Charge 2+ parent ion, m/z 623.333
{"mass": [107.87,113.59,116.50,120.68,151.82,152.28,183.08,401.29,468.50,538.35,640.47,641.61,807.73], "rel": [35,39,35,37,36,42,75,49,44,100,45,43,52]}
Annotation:
538.35 → y(4)
183.08 → b(2)-H2O
401.29 → y(3)
Plausible peptides:
* [Acetyl]-SASEYKHILR: 0.60
Precursor neutral mass: 1244.651 Da

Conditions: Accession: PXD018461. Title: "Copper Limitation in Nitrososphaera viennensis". The sample comes from Nitrososphaera viennensis EN76. Sample details: strain: EN76; material: cells; treatment: copper limitation (TETA chelator); time: 13 days; extract: TRIzol protein extract. Proteins were cut into peptides with trypsin. The data come from Q Exactive Plus. Charge deconvolution was applied to those fragments whose charge was readable.